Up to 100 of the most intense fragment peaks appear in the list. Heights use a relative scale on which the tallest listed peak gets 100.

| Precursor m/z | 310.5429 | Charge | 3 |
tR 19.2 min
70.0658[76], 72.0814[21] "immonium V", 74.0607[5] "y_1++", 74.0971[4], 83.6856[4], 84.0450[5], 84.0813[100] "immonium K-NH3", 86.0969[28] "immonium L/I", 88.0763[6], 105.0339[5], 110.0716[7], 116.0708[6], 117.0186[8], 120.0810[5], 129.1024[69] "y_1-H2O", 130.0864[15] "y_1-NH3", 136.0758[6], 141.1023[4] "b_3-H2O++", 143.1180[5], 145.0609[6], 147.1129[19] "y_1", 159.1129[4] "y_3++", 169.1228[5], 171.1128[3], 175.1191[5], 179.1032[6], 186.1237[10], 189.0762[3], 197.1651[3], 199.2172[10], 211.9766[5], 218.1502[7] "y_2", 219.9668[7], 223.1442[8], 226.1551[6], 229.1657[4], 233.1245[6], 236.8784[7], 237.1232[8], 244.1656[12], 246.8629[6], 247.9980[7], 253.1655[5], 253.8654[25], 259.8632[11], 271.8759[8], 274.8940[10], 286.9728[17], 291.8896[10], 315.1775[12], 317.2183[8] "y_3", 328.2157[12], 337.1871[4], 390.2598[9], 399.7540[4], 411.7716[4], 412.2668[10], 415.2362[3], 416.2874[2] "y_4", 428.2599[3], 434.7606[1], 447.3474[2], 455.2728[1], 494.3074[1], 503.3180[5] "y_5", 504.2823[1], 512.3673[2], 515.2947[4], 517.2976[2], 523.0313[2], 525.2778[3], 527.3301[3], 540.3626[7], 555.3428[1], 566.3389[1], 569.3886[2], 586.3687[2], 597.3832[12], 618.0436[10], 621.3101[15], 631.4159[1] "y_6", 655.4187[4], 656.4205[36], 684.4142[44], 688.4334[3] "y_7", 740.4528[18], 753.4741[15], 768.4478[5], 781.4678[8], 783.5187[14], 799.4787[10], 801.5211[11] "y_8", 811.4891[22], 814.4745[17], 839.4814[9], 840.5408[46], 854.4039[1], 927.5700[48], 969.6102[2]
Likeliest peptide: KLGKSVVAK
Confidence: high
Mods: none; Formula: C42H80N12O11; Theoretical neutral mass: 928.6070 Da; Precursor error: -0.1 ppm; Backbone bonds with an ion: 8 of 8; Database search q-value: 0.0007; Protein match: N-acetylneuraminate-9-phosphate synthase (NANS, Q9NR45); Residues: 290-298; Protein's organism: Homo sapiens; Residues whose order the peaks leave open: none

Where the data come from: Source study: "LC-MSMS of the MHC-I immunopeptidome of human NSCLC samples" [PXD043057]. Sample organism: Homo sapiens. Sample conditions: material: lung tumor tissue; clinical group: non-small cell lung carcinoma; extract: MHC class I immunoprecipitation (W6/32), eluted peptides. No protease was used to prepare these peptides. The peptides were measured on orbitrap.